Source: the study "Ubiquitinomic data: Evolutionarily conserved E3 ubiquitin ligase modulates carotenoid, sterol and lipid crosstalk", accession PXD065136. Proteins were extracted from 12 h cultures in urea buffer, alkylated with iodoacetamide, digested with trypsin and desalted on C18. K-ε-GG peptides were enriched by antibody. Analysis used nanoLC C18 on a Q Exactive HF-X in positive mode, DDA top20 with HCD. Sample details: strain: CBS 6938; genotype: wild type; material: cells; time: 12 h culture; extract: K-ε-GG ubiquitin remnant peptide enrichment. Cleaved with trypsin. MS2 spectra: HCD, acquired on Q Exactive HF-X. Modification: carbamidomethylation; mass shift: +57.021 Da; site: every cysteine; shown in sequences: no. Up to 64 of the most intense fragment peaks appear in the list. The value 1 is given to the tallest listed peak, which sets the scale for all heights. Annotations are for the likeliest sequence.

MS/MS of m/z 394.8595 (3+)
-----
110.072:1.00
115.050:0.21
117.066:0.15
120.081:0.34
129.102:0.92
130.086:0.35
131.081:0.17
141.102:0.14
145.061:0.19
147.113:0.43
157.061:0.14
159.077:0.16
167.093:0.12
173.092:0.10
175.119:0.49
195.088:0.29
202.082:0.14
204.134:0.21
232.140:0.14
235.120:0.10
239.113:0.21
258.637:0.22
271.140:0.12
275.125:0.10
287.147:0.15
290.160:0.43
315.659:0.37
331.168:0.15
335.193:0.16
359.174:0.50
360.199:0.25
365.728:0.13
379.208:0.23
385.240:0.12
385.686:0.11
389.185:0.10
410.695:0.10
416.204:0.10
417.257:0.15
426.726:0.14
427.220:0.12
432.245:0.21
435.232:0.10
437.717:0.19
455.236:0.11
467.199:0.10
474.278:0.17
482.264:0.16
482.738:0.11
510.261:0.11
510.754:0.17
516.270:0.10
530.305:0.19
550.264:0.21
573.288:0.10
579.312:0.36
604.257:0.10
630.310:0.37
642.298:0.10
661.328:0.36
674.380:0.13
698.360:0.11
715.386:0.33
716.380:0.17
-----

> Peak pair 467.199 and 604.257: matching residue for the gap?
The step is 137.058; histidine (H) has residue mass 137.059 and matches it.

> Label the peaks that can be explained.
y1	147.113
y3	335.193
y4	482.264
y5	579.312
y5++	290.160
y6	716.380
y7++	427.220
b2	202.082
b4	467.199
b5	604.257
y1-H2O	129.102
y1-NH3	130.086
y6-H2O	698.360
y8-NH3++	482.738
p-NH3+++	389.185
imm H	110.072
imm F	120.081

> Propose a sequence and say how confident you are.
SNQHHPFSTK (high, 99%)

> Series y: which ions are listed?
y1, y3, y4, y5, y6 and y7.

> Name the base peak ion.
What appears at m/z 110.072 is imm H, namely the immonium ion of histidine.

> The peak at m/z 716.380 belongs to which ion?
m/z 716.380 is identified as y6, representing the last 6 residues (HPFSTK), charge 1+.